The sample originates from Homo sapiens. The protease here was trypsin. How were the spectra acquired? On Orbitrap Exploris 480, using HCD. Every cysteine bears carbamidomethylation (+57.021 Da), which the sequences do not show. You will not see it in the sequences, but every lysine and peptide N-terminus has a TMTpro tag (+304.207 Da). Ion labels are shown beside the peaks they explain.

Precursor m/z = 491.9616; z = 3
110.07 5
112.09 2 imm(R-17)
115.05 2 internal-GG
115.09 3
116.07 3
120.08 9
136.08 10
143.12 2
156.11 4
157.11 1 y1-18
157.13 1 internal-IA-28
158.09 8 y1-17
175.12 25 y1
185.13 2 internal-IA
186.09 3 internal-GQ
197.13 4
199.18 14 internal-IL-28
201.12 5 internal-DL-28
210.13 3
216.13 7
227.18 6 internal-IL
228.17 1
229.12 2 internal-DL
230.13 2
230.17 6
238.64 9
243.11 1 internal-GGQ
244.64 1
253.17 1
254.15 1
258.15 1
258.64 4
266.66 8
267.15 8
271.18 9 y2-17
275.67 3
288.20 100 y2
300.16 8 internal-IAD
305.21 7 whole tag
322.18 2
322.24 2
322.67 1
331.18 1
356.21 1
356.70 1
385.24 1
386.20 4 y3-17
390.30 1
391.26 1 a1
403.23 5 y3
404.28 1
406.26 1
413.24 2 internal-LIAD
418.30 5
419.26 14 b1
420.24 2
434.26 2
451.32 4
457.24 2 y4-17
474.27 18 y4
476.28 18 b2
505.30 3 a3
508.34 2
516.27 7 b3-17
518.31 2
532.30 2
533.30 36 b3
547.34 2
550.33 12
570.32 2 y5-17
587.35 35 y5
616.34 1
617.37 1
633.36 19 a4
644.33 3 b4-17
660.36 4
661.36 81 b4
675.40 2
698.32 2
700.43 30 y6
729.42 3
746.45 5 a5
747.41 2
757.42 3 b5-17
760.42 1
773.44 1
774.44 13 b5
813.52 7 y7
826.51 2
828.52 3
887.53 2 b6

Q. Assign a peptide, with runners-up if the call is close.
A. NGGQILIADLR, 0.99

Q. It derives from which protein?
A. Protein SEC13 homolog (SEC13, P55735), residues 44 to 54.

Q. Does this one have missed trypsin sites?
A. None were missed.